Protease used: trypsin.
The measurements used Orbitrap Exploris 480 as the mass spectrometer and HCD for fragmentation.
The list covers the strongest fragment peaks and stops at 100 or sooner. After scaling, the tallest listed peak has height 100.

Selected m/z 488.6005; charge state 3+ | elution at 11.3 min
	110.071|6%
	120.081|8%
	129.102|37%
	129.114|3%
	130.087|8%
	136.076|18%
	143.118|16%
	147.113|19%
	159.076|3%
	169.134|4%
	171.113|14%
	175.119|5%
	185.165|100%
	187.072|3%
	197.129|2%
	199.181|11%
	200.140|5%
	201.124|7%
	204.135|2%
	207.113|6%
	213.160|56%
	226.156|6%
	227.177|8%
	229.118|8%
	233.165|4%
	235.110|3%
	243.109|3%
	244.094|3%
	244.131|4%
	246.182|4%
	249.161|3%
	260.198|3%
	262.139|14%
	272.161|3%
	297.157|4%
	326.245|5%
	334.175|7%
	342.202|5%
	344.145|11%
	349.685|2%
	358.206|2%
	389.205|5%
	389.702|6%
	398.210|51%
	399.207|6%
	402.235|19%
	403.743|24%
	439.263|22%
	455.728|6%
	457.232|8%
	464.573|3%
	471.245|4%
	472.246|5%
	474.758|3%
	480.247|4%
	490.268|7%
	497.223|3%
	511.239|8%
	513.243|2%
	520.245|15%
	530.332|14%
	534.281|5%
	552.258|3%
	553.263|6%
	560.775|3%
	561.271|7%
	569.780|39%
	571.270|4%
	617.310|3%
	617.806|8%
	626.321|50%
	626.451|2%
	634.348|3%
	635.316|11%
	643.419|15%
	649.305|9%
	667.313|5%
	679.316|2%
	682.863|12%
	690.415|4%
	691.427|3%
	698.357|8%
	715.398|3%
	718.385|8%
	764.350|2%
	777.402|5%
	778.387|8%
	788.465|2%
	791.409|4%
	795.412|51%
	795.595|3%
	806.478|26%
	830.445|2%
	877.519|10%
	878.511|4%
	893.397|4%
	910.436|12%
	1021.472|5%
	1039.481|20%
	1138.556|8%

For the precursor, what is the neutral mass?
Computed: 1462.780 Da. Method: (m/z − 1.00728) × 3.

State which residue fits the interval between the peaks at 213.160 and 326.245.
The gap amounts to 113.085; the matching residue is leucine or isoleucine (L/I) at residue mass 113.084.

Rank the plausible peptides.
VLIVEDPKGNHDK
ID confidence: 0.99

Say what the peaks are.
m/z 110.071: imm. H
m/z 129.102: y1-H2O
m/z 130.087: y1-NH3
m/z 147.113: y1
m/z 185.165: a2
m/z 199.181: internal LI-CO
m/z 201.124: internal VE-CO
m/z 213.160: b2
m/z 226.156: internal PK
m/z 227.177: internal LI
m/z 229.118: internal VE
m/z 244.131: y2-H2O
m/z 262.139: y2
m/z 326.245: b3
m/z 342.202: internal IVE
m/z 344.145: internal VED
m/z 349.685: y6²⁺
m/z 389.205: y7-H2O²⁺
m/z 398.210: y7²⁺
m/z 455.728: y8²⁺
m/z 457.232: internal IVED
m/z 511.239: y9-H2O²⁺
m/z 513.243: y4
m/z 520.245: y9²⁺
m/z 534.281: internal PKGNH
m/z 552.258: y5-H2O
m/z 560.775: y10-H2O²⁺
m/z 561.271: y10-NH3²⁺
m/z 569.780: y10²⁺
m/z 617.310: y11-H2O²⁺
m/z 617.806: y11-NH3²⁺
m/z 626.321: y11²⁺
m/z 649.305: internal PKGNHD
m/z 682.863: y12²⁺
m/z 698.357: y6
m/z 777.402: y7-H2O
m/z 778.387: y7-NH3
m/z 795.412: y7
m/z 910.436: y8
m/z 1021.472: y9-H2O
m/z 1039.481: y9
m/z 1138.556: y10

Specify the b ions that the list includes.
b2 and b3.

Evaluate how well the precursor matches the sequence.
The error is +1.1 ppm, given a calculated m/z of 488.5999.

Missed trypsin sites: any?
Cleavage did not occur after K8; the total is 1.

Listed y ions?
y1, y2, y4, y6, y7, y8, y9, y10, y11 and y12.